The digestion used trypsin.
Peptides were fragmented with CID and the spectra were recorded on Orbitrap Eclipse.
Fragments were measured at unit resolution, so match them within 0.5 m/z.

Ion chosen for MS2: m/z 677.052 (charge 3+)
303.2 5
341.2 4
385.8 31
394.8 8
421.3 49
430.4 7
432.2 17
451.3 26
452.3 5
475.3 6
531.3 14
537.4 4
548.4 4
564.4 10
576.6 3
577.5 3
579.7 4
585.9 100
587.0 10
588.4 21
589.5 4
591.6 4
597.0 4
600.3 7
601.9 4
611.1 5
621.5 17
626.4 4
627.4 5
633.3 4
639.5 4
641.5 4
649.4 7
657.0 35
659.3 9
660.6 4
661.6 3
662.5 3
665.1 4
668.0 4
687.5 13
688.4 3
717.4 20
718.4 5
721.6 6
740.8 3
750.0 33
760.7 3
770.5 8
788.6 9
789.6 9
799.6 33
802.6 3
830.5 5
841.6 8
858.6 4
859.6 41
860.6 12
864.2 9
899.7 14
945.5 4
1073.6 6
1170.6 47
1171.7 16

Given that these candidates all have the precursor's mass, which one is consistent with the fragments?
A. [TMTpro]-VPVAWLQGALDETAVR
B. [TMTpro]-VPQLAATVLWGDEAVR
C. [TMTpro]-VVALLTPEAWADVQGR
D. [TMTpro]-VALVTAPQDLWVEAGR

D. Match counts for b and y ions: 2 for A, 2 for B, 3 for C and 17 for D.

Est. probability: 0.99
Fragment annotation: 303.2 [y3], 394.8 [b5²⁺], 432.2 [y4], 475.3 [b2], 531.3 [y5], 537.4 [y9²⁺], 585.9 [y10²⁺], 588.4 [b3], 589.5 [b3+i], 621.5 [y11²⁺], 657.0 [b10²⁺], 687.5 [b4], 688.4 [b4+i], 717.4 [y6], 718.4 [y6+i], 721.6 [y13²⁺], 750.0 [b11²⁺], 770.5 [b5-H2O], 788.6 [b5], 799.6 [b12²⁺], 830.5 [y7], 841.6 [b6-H2O], 859.6 [b6], 860.6 [b6+i], 864.2 [b13²⁺], 899.7 [b14²⁺], 945.5 [y8], 1073.6 [y9], 1170.6 [y10], 1171.7 [y10+i]